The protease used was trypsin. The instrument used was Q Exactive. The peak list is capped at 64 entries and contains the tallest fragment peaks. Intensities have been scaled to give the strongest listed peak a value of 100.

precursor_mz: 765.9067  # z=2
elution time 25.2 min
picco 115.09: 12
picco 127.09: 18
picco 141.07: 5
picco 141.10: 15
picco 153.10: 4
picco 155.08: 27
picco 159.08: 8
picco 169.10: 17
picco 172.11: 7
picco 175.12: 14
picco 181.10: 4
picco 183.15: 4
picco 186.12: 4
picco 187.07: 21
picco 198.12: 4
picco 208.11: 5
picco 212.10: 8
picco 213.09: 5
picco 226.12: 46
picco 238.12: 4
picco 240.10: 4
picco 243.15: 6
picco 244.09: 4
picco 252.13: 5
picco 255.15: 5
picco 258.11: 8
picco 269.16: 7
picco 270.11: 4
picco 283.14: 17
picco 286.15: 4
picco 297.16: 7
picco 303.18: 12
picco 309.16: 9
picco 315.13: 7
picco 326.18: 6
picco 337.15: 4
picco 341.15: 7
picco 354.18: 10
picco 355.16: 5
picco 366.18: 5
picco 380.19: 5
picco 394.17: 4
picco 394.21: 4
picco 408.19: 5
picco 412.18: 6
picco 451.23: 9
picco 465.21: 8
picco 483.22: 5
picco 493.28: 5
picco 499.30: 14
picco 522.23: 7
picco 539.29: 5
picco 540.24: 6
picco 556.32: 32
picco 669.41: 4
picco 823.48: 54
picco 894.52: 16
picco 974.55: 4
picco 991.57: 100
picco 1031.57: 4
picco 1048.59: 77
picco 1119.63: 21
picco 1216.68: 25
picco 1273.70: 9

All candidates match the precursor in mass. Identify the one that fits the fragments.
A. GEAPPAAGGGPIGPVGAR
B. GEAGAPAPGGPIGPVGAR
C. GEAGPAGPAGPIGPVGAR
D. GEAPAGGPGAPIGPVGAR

C = GEAGPAGPAGPIGPVGAR. b and y ions with a match: 10 for A, 13 for B, 18 for C and 14 for D.

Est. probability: 0.99
Fragment matches: 175.12 (y1) | 303.18 (y3) | 499.30 (y5) | 556.32 (y6) | 669.41 (y7) | 823.48 (y9) | 894.52 (y10) | 991.57 (y11) | 1048.59 (y12) | 1119.63 (y13) | 1216.68 (y14) | 1273.70 (y15) | 187.07 (b2) | 258.11 (b3) | 315.13 (b4) | 412.18 (b5) | 483.22 (b6) | 540.24 (b7) | 286.15 (y3-NH3) | 539.29 (y6-NH3) | 974.55 (y11-NH3) | 1031.57 (y12-NH3) | 240.10 (b3-H2O) | 394.17 (b5-H2O) | 465.21 (b6-H2O) | 522.23 (b7-H2O) | 159.08 (a2) | 127.09 (int GP-CO) | 141.10 (int PA-CO) | 155.08 (int GP) | 169.10 (int PA) | 226.12 (int AGP) | 283.14 (int GPAG) | 297.16 (int AGPA) | 355.16 (int EAGP) | 394.21 (int PAGPA) | 451.23 (int PAGPAG) | 493.28 (int PAGPIG)